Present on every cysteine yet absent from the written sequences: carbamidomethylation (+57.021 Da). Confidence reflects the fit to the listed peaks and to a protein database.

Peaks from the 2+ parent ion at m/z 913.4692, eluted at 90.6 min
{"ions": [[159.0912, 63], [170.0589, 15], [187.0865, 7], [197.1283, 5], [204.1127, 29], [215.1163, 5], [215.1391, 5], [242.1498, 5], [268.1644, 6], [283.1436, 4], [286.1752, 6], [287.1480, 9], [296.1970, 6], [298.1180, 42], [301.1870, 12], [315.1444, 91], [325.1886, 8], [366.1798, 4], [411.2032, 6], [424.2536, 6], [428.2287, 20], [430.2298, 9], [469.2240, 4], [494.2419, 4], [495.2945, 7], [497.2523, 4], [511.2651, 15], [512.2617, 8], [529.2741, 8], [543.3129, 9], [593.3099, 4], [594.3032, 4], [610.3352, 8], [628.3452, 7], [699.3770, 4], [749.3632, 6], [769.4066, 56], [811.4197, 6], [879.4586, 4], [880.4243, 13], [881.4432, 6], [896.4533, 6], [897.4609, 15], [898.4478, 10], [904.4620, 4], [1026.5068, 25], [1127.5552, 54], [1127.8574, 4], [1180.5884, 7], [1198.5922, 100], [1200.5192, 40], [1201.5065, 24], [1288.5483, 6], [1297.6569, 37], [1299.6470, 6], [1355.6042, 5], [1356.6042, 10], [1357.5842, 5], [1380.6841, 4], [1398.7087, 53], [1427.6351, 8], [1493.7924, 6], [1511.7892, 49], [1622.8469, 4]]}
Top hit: WQLTVATEQPELEGPK
Assignment confidence: 99%
Elemental formula: C82H128N20O27
Precursor mass error: -1.1 ppm
Matched intensity: 72%
Cleavages seen: 11 of 15
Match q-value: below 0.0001
Observed mass: 1824.924 Da
Residues the ladder does not order: W1-Q2, P10-E11, G14-K16
Marked peaks: Imm-W at 159.0912, internal LT-H2O at 197.1283, internal LT at 215.1391, internal QL at 242.1498, a2 at 287.1480, b2-NH3 at 298.1180, y3 at 301.1870, b2 at 315.1444, b3-NH3 at 411.2032, b3 at 428.2287, y4 at 430.2298, b4-H2O at 511.2651, b4 at 529.2741, y5 at 543.3129, b5-H2O at 610.3352, b5 at 628.3452, b6 at 699.3770, y7 at 769.4066, y15-H2O^2 at 811.4197, y8-H2O at 879.4586, y8 at 897.4609, precursor-H2O^2 at 904.4620, y9 at 1026.5068, y10 at 1127.5552, y11-H2O at 1180.5884, y11 at 1198.5922, y12 at 1297.6569, y13 at 1398.7087, y14-H2O at 1493.7924, y14 at 1511.7892

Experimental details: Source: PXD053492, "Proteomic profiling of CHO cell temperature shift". Organism(s): Cricetulus griseus. Sample details: strain: CHO-K1 (monoclonal antibody producing); material: cells; medium: SFM-II; treatment: 37 °C (no shift). The protease here was trypsin. Mass spectrometer Orbitrap Eclipse, fragmentation HCD.